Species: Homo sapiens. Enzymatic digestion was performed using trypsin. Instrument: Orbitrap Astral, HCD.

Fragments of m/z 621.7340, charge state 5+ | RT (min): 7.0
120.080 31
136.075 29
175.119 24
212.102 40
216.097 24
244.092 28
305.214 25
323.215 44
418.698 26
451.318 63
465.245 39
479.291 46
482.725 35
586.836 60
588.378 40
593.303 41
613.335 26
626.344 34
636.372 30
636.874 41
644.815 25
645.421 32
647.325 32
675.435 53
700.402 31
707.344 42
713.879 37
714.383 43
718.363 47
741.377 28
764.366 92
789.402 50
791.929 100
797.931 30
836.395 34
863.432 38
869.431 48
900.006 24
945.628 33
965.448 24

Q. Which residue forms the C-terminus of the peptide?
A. Lysine [K].

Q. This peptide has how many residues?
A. 21 residues.

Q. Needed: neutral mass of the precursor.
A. Neutral mass = 5 × (m/z − 1.00728) = 3103.634 Da.

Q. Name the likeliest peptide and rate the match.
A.
#1 (tmtpro)-C(cam)QNEQLQTAVTQQVSQIQQHK(tmtpro) (99%)

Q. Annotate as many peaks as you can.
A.
  451.318 y1+
  588.378 y2+
  479.291 y5++
  586.836 y7++
  636.372 y8++
  700.402 y9++
  900.006 y13++
  465.245 b1+
  593.303 b2+
  707.344 b3+
  836.395 b4+
  305.214 cleaved tag
  636.874 y8++ iso1

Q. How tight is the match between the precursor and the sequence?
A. Theoretical m/z 621.7339; mass error +0.2 ppm.

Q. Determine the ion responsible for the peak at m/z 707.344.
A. Peak m/z 707.344 -> b3+: the first 3 residues (CQN), charge 1+.